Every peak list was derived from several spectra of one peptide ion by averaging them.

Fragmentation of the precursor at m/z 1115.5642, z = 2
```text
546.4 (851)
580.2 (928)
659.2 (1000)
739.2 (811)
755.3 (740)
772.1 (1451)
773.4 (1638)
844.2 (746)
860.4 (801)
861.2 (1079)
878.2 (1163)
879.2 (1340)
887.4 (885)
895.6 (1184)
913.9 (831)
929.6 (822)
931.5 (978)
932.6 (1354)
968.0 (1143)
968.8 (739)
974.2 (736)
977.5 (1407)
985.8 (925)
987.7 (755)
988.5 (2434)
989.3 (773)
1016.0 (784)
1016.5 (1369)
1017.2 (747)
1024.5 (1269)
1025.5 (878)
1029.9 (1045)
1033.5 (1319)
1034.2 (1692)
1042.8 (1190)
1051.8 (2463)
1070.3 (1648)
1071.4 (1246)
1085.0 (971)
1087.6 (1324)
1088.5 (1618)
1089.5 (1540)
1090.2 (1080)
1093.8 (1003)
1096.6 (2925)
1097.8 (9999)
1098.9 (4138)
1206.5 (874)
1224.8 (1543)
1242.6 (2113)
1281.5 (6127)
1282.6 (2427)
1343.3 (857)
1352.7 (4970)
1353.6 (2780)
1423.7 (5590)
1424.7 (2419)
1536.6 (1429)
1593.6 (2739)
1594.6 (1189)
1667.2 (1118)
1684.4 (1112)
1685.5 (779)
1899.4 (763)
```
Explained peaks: y12 (1281.5), y14 (1423.7), y13 (1352.7), y13 13C (1353.6), y16 (1593.6), y9 (988.5), y12 13C (1282.6), y14 13C (1424.7), b13 (1242.6), y7 (773.4), b12-NH3 (1088.5), y11 (1224.8), y15 (1536.6), y17^2+ (879.2), y16 13C (1594.6), b9 (878.2), b9-NH3 (861.2), y20^2+ (1029.9), y6 (659.2), b10-H2O (931.5), y8 (887.4), y5 (546.4), y18^2+ (929.6), b9-H2O (860.4), y7-H2O (755.3)
Putative peptide: GNNSTYGLAAGVHTNNITNAIK, confident
PTMs: none
Calculated mass: 2229.1138 Da
Intensity explained: 47%
Bond coverage: 14 of 21
From protein: Putative aldehyde dehydrogenase-like protein C9E9.09c (SPAC9E9.09c, O14293)
Location: 422-443
Stretches of unproven order: G1-N2, N3-S4, V12-H13, T18-K22

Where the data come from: The biological material was derived from Schizosaccharomyces pombe. Fragmentation was carried out by CID. Fragment m/z values are accurate only to about 0.5.